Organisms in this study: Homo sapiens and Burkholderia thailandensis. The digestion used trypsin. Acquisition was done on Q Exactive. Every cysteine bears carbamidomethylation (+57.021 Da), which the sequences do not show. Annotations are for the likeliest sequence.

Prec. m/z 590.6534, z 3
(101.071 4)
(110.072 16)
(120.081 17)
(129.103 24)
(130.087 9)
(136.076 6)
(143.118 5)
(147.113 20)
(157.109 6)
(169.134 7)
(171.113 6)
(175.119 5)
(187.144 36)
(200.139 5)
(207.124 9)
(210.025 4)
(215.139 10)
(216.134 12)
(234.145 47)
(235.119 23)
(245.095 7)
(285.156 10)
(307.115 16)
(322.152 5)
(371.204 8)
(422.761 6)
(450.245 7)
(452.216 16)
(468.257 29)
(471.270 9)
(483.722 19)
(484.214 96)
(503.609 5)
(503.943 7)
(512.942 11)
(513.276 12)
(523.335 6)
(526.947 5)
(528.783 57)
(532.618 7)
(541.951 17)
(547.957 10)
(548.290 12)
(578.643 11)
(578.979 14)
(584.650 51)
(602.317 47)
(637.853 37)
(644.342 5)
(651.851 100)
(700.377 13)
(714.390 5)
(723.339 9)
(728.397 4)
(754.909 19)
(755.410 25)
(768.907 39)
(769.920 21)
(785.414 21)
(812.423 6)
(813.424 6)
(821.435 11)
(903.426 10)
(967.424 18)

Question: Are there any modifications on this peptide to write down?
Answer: No, none.

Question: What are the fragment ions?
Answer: y(1) +K (147.113), y(2) +S (234.145), y(3) +H (371.204), y(4) +P (468.257), y(6) +FV (714.390), b(5) (523.335), b(8)^2 +FRD (471.270), b(9)^2 +D (528.783), b(10)^2 +F (602.317), b(11)^2 +V (651.851), b(12)^2 +P (700.377), b(13)^2 +H (768.907), b(14)^2 +S (812.423), y(1)-H2O (129.103), y(1)-NH3 (130.087), y(2)-H2O (216.134), y(4)-H2O (450.245), b(2)-NH3^2 (120.081), precursor-H2O^3 (584.650), int VA-CO (143.118), int VA (171.113), int PH-CO (207.124), int PH (235.119), int PHS (322.152), immonium H (110.072)

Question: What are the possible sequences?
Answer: RVPVAFRDDFVPHSK, 99%

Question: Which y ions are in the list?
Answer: y1, y2, y3, y4 and y6.